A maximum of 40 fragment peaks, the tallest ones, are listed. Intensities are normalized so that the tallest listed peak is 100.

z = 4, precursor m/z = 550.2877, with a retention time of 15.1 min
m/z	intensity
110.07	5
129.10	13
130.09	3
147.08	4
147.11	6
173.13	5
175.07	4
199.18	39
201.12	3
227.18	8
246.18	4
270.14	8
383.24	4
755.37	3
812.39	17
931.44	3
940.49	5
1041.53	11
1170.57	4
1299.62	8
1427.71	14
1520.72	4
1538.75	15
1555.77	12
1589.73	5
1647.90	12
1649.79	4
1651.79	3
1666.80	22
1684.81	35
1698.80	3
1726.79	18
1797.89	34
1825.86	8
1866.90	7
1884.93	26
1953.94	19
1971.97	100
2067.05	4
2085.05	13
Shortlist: {"IISSIEQKEETKGNEEHVK": "99%"}
Formula: C93H156N26O35; Precursor mass error: -0.4 ppm; Share of listed intensity explained: 87%; Cleavages seen: 16 of 18; Species: Acanthamoeba castellanii; Residues whose order the peaks leave open: N14-E16
Peak assignments: 110.07 Imm-H | 129.10 y1-18 | 130.09 y1-17 | 147.08 SS-28 internal | 147.11 y1 | 173.13 IS-28 internal | 175.07 SS internal | 199.18 a2 | 201.12 IS internal | 227.18 b2 | 246.18 y2 | 383.24 y3 | 755.37 y6 | 812.39 y7 | 940.49 y8 | 1041.53 y9 | 1170.57 y10 | 1299.62 y11 | 1427.71 y12 | 1538.75 y13-17 | 1555.77 y13 | 1666.80 y14-18 | 1684.81 y14 | 1797.89 y15 | 1866.90 y16-18 | 1884.93 y16 | 1953.94 y17-18 | 1971.97 y17 | 2067.05 y18-18 | 2085.05 y18

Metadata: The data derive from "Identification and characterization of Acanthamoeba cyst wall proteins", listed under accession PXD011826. The sample under study is from Acanthamoeba castellanii str. Neff. The sample: strain: Neff; material: purified mature cyst walls. Proteolysis was carried out with trypsin.